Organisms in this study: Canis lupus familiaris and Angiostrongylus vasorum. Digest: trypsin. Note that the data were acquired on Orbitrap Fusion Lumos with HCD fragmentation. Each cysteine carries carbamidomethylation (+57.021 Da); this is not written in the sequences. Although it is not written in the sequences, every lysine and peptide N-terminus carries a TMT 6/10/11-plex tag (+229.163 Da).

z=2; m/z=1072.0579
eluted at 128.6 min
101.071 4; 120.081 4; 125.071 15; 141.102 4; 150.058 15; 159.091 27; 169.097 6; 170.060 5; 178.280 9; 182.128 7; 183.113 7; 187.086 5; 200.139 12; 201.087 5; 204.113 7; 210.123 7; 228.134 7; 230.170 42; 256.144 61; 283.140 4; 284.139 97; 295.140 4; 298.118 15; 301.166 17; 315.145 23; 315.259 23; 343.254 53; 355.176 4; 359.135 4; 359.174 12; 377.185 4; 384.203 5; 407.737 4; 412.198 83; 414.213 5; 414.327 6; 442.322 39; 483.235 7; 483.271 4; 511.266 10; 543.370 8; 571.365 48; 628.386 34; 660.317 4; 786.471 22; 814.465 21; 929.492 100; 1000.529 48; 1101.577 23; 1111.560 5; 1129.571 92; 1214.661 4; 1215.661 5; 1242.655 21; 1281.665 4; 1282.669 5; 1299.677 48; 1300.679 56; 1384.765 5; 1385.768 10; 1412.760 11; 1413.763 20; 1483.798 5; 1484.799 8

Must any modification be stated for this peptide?
No, none.

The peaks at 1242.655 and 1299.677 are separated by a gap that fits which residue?
The spacing of 57.022 matches glycine (G), whose residue mass is 57.021.

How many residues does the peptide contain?
17 amino acid residues.

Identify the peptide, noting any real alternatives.
1. IVEGWDAEIGLAPWQVM (99%)

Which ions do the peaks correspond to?
101.071 imm. Q; 141.102 internal-AP-CO; 150.058 y1; 159.091 imm. W; 169.097 internal-AP; 200.139 internal-QV-CO; 201.087 internal-AE; 228.134 internal-QV; 230.170 whole tag; 256.144 internal-PW-CO; 284.139 internal-PW; 315.145 internal-WQ; 315.259 a1; 343.254 b1; 355.176 internal-APW; 359.135 internal-GWD; 359.174 y3-H2O; 377.185 y3; 412.198 internal-PWQ; 414.213 internal-WQV; 414.327 a2; 442.322 b2; 483.235 internal-APWQ; 511.266 internal-PWQV; 543.370 a3; 571.365 b3; 628.386 b4; 660.317 y5; 786.471 a5; 814.465 b5; 929.492 b6; 1000.529 b7; 1101.577 a8; 1111.560 b8-H2O; 1129.571 b8; 1214.661 a9; 1215.661 a9 13C; 1242.655 b9; 1281.665 b10-H2O; 1282.669 b10-H2O 13C; 1299.677 b10; 1300.679 b10 13C; 1384.765 a11; 1412.760 b11; 1483.798 b12; 1484.799 b12 13C

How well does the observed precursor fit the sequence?
The calculated m/z comes out at 1072.0584, for an error of -0.5 ppm.

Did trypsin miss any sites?
Count: 0.

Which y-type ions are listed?
y1, y3 and y5.